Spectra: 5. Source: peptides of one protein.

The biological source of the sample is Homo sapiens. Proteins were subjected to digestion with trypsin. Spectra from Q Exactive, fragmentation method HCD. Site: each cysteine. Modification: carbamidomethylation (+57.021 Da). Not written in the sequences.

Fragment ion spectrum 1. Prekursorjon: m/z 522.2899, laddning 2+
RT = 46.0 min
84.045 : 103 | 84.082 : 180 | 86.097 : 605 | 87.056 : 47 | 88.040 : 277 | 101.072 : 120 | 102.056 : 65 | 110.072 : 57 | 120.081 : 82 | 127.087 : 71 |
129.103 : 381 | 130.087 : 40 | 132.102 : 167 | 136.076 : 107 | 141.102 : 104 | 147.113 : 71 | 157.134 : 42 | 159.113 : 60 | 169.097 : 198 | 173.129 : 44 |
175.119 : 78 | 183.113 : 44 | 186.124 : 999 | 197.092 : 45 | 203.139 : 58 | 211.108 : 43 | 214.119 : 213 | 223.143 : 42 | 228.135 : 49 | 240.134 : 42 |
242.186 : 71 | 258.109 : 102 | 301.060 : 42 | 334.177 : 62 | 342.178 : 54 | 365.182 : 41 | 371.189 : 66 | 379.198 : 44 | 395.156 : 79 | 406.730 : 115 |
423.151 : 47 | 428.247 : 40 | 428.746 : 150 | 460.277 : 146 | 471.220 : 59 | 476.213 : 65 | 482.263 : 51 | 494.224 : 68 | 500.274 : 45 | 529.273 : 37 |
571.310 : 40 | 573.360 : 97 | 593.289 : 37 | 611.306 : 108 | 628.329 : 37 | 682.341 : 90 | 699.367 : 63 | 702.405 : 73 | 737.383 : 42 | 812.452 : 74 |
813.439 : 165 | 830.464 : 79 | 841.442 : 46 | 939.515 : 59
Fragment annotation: 132.102: y1+ +I | 203.139: y2+ +A | 460.277: y4+ +KE | 573.360: y5+ +L | 702.405: y6+ +E | 830.464: y7+ +Q | 214.119: b2+ +NV | 342.178: b3+ +Q | 471.220: b4+ +E | 841.442: b7+ +LKE | 812.452: y7-H2O+ | 813.439: y7-NH3+ | 406.730: y7-H2O++ | 197.092: b2-NH3+ | 87.056: a1+ | 186.124: a2+ | 228.135: VQ internal | 242.186: LK internal | 258.109: QE internal | 500.274: ELKE internal | 84.045: immonium E-H2O | 84.082: immonium K-NH3 | 86.097: immonium L/I | 101.072: immonium Q | 102.056: immonium E
ID: NVQELKEAI, probability 99%

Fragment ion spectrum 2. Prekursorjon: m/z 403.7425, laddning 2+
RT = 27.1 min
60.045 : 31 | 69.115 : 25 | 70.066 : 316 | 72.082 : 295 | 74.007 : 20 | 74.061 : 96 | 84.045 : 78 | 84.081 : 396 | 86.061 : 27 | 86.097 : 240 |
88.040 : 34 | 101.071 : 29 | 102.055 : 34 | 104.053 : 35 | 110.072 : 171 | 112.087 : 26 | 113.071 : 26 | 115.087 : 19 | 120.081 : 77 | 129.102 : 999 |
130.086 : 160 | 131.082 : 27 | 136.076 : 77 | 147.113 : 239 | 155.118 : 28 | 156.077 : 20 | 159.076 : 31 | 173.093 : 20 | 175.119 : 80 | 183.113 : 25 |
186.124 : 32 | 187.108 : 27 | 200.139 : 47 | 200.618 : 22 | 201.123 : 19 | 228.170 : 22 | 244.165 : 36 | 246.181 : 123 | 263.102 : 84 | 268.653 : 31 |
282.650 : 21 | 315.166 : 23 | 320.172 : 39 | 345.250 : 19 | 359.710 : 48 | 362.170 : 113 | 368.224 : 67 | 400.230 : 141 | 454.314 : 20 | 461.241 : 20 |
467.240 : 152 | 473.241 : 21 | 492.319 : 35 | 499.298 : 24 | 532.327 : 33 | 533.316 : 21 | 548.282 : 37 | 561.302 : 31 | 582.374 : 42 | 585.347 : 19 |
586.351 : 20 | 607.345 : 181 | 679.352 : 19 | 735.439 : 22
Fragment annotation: 147.113: y1+ +K | 246.181: y2+ +V | 345.250: y3+ +V | 492.319: y4+ +F | 607.345: y5+ +D | 735.439: y6+ +K | 368.224: y6++ | 200.139: b2+ +AK | 315.166: b3+ +D | 561.302: b5+ +FV | 129.102: y1-H2O+ | 130.086: y1-NH3+ | 228.170: y2-H2O+ | 359.710: y6-NH3++ | 183.113: b2-NH3+ | 362.170: DFV internal | 461.241: DFVV internal | 72.082: immonium V | 84.081: immonium K-NH3 | 88.040: immonium D | 120.081: immonium F
ID: AKDFVVK, probability 99%

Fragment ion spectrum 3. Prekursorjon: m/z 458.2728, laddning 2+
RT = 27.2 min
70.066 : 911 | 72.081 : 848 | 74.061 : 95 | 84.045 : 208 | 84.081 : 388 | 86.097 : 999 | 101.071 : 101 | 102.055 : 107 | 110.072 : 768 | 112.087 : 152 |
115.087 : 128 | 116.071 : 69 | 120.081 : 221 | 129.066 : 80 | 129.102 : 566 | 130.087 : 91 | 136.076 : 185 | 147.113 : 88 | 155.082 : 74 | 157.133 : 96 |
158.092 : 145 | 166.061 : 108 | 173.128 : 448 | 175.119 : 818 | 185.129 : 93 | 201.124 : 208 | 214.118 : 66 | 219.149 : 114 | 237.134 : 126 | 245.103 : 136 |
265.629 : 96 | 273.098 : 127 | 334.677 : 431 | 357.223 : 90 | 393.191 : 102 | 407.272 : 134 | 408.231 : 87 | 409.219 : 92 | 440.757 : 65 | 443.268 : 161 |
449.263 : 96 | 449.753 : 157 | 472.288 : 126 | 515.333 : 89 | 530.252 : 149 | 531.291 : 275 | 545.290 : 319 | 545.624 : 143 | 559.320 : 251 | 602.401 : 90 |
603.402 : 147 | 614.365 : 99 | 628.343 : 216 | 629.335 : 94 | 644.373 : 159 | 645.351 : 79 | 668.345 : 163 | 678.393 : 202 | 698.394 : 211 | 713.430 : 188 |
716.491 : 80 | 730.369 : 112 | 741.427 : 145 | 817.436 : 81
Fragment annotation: 175.119: y1+ +R | 472.288: y4+ +PSI | 559.320: y5+ +S | 201.124: b2+ +SL | 357.223: b3+ +R | 628.343: b6+ +SPS | 741.427: b7+ +I | 158.092: y1-NH3+ | 698.394: y6-NH3+ | 214.118: b4-NH3++ | 173.128: a2+ | 713.430: a7+ | 449.263: precursor-H2O++ | 70.066: immonium P | 86.097: immonium L/I | 112.087: immonium R-NH3
ID: SLRSPSIR, probability 98%

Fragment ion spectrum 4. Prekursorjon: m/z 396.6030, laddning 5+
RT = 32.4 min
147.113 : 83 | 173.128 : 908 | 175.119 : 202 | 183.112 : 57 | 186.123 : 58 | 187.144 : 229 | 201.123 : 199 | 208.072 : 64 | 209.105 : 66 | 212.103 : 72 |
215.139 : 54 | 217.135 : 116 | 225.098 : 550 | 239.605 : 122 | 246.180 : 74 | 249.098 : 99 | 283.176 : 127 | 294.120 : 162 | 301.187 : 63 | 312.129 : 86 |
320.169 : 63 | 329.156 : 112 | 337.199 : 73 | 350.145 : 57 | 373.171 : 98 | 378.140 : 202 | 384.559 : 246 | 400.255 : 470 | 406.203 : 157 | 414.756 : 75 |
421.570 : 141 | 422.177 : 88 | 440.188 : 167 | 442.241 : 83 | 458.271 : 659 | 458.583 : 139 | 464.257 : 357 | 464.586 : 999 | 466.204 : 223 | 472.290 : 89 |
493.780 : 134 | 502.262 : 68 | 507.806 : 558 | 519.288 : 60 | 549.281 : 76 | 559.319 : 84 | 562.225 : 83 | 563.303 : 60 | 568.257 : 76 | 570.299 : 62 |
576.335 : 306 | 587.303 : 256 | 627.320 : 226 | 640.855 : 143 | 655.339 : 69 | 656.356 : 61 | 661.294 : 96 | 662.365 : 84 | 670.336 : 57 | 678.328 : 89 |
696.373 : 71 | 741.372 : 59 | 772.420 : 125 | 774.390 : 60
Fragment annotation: 175.119: y1+ +R | 472.290: y4+ +PSI | 559.319: y5+ +S | 414.756: y7++ +LR | 458.271: y8++ +S | 507.806: y9++ +V | 576.335: y10++ +H | 384.559: y10+++ | 640.855: y11++ +E | 225.098: b2+ +SH | 312.129: b3+ +S | 440.188: b4+ +Q | 350.145: b6++ +MQ | 696.373: y12-NH3++ | 294.120: b3-H2O+ | 422.177: b4-H2O+
ID: SHSQMQEHVSLRSPSIR, probability 99%

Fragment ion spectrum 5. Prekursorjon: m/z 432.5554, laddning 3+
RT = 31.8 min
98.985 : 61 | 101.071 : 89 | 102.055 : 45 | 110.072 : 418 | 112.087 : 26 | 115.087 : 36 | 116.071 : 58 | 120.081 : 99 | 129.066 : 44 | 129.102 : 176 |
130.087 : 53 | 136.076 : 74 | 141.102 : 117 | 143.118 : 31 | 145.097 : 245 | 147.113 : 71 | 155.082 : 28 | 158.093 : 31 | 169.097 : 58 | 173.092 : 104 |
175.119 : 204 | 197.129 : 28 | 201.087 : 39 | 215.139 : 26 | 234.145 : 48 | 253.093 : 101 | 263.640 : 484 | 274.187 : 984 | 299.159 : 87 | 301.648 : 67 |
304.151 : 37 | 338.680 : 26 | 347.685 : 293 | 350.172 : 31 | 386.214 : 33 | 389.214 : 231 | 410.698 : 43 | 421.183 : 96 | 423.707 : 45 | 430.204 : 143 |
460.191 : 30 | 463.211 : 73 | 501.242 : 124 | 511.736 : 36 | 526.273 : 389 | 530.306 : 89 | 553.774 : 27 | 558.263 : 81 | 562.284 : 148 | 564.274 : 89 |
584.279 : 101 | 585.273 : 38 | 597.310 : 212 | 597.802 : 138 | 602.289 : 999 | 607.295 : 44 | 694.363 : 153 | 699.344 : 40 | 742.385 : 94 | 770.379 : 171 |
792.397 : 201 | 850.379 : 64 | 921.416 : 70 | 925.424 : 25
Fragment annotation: 175.119: y1+ +R | 274.187: y2+ +V | 389.214: y3+ +D | 526.273: y4+ +H | 263.640: y4++ | 597.310: y5+ +A | 299.159: y5++ | 694.363: y6+ +P | 347.685: y6++ | 562.284: y10++ | 597.802: y11++ +A | 173.092: b2+ +TA | 386.214: b4+ +GR | 602.289: b6+ +TD | 301.648: b6++ | 699.344: b7+ +P | 350.172: b7++ | 770.379: b8+ +A | 511.736: b10++ +HD | 158.093: y1-NH3+ | 338.680: y6-H2O++ | 553.774: y10-NH3++ | 155.082: b2-H2O+ | 584.279: b6-H2O+ | 145.097: a2+ | 742.385: a8+ | 101.071: AG-CO internal | 129.066: AG internal | 141.102: PA-CO internal | 169.097: PA internal | 253.093: HD internal | 421.183: DPAH internal | 430.204: GRTD internal | 110.072: immonium H | 112.087: immonium R-NH3
ID: TAGRTDPAHDVR, probability 99%

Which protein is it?
Collagen alpha-1(VI) chain (COL6A1, P12109).

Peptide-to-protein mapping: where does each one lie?
AKDFVVK (634-640), SHSQMQEHVSLRSPSIR (666-682), SLRSPSIR (675-682), NVQELKEAI (683-691), TAGRTDPAHDVR (861-872).

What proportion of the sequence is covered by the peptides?
4%, that is 45 of 1028 residues.